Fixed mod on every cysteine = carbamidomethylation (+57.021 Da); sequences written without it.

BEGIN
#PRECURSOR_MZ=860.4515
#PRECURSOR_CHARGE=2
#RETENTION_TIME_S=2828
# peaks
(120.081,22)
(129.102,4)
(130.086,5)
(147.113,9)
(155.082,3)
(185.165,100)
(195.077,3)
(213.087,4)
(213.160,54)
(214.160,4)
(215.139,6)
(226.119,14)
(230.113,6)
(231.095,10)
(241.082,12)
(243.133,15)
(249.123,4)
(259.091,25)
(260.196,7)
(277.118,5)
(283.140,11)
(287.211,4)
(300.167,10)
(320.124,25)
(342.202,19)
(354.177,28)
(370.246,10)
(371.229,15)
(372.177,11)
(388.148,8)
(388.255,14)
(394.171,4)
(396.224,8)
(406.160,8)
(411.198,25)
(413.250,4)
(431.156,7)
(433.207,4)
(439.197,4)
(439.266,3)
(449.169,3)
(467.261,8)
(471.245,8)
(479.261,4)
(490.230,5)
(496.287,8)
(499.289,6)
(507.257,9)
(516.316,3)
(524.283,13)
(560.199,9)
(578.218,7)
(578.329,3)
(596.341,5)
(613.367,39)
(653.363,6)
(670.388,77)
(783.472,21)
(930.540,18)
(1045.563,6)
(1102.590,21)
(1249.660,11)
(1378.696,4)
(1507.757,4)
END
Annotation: 185.17 -> a2, 670.39 -> y6, 213.16 -> b2, 613.37 -> y5, 354.18 -> internal-PQQ, 320.12 -> internal-FGD, 411.20 -> internal-GPQQ, 259.09 -> internal-EE, 120.08 -> F immonium, 783.47 -> y7, 1102.59 -> y10, 342.20 -> b3, 930.54 -> y8, 371.23 -> y3-NH3, 243.13 -> internal-IE, 388.26 -> y3, 226.12 -> internal-PQ, 241.08 -> internal-EE-H2O, 283.14 -> internal-GPQ, 372.18 -> internal-IEE, 1249.66 -> y11, 370.25 -> y3-H2O, 147.11 -> y1, 467.26 -> internal-PQQI, 406.16 -> internal-EEF, 471.25 -> b4, 388.15 -> internal-EEF-H2O, 396.22 -> internal-LGPQ, 260.20 -> y2, 653.36 -> y6-NH3, 499.29 -> y4-NH3, 215.14 -> internal-IE-CO, 1045.56 -> y9, 130.09 -> y1-NH3, 596.34 -> y5-NH3, 277.12 -> internal-EF, 433.21 -> internal-GDFL, 249.12 -> internal-EF-CO, 129.10 -> y1-H2O, 1378.70 -> y12, 449.17 -> internal-EFGD, 516.32 -> y4, 155.08 -> internal-GP
Interpretation: VIEEFGDFLGPQQIK (confidence 99%)
Molecular formula: C80H122N18O24
Theoretical neutral mass: 1718.8879 Da
Mass error: +0.3 ppm
Explained intensity: 85%
Observed mass: 1718.888 Da
Order taken from the database: V1-I2

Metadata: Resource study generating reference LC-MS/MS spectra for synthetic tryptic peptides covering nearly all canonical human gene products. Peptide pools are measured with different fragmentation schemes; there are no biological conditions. Sample details: run type: standard. Spectra were acquired by HCD fragmentation. Source: synthetic peptides.